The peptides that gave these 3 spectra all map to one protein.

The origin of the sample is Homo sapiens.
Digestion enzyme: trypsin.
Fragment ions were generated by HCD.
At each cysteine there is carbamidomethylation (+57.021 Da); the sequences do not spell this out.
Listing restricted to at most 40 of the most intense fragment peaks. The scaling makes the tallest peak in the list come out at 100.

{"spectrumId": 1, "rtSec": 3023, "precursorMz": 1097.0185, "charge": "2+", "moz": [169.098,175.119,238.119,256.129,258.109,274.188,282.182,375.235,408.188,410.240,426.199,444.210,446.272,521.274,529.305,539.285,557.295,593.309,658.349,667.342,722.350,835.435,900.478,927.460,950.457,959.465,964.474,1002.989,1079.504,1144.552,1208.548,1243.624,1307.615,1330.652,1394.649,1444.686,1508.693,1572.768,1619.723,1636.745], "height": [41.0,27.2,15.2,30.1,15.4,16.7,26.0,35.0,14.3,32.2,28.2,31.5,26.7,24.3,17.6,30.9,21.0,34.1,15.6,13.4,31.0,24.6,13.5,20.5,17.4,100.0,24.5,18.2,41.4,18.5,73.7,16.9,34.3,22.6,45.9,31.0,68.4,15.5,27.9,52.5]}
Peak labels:
169.10  int PA
175.12  y1
238.12  int SPA-H2O
256.13  int SPA
258.11  b3-H2O
274.19  y2
282.18  int PAI
375.24  y3
410.24  int PAIQ
426.20  b5-H2O
444.21  b5
446.27  y4
539.29  b6-H2O
557.30  b6
593.31  y5
658.35  y6-CH4SO
667.34  b7-H2O
722.35  y6
835.44  y7
900.48  y8-CH4SO
950.46  y17-H2O(2+)
959.47  y17(2+)
964.47  y8
1002.99  y18(2+)
1079.50  y9
1144.55  y10-CH4SO
1208.55  y10
1243.62  y11-CH4SO
1307.62  y11
1330.65  y12-CH4SO
1394.65  y12
1444.69  y13-CH4SO
1508.69  y13
1619.72  y14-NH3
1636.75  y14
Rank 1: TSSPAIQNSVEDELEM[+15.9949]ATVR [secure]

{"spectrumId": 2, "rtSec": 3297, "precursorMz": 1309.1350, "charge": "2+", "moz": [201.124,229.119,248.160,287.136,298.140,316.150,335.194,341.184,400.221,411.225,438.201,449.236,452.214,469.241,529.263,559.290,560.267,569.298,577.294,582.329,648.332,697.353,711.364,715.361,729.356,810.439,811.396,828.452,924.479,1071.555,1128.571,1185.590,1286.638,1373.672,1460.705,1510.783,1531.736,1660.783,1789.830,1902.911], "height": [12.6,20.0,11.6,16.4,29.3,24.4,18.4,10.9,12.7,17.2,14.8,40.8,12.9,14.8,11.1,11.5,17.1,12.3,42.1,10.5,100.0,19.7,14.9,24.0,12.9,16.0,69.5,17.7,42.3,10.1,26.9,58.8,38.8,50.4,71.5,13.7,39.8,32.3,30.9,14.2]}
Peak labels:
201.12  a2
229.12  b2
248.16  y2
287.14  int SAQ
298.14  b3-H2O
316.15  b3
335.19  y3
400.22  int ISAQ
411.23  b4-H2O
449.24  y4
559.29  y5-H2O
560.27  y5-NH3
569.30  b6-H2O
577.29  y5
648.33  y6
697.35  b7-H2O
715.36  b7
810.44  b8-H2O
811.40  y7
828.45  b8
924.48  y8
1071.56  y9
1128.57  y10
1185.59  y11
1286.64  y12
1373.67  y13
1460.71  y14
1531.74  y15
1660.78  y16
1789.83  y17
1902.91  y18
Rank 1: VESISAQLEEASSTGGFLYAQNSTK [secure]

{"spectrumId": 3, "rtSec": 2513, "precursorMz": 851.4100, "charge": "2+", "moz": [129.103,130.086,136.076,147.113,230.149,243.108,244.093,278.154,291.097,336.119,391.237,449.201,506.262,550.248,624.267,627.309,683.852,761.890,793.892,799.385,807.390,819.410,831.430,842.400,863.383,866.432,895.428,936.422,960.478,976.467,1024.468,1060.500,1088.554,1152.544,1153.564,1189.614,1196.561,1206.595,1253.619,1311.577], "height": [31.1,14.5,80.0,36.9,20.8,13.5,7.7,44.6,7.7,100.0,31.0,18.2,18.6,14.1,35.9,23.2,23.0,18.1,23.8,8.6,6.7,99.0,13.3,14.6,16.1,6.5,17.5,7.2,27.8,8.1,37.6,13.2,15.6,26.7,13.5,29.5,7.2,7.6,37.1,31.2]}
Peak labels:
129.10  y1-H2O
130.09  y1-NH3
136.08  immonium Y
147.11  y1
230.15  int TK
278.15  y2
336.12  b3
391.24  y3
449.20  b4
506.26  y4
550.25  b5
627.31  y10(2+)
683.85  y11(2+)
761.89  y13-CH4SO(2+)
793.89  y13(2+)
807.39  b7
819.41  precursor-CH4SO(2+)
831.43  y7-CH4SO
842.40  precursor-H2O(2+)
895.43  y7
936.42  b8
1024.47  y8
1189.61  y10-CH4SO
1196.56  b10
1253.62  y10
1311.58  b11
Rank 1: DGYITKEEM[+15.9949]LDIMK [secure]

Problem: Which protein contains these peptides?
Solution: Kv channel-interacting protein 4 (KCNIP4, Q6PIL6).

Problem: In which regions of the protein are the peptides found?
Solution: VESISAQLEEASSTGGFLYAQNSTK (6-30), TSSPAIQNSVEDELEMATVR (48-67), DGYITKEEMLDIMK (173-186).

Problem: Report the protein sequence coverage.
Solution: 59 of 250 residues; coverage 24%.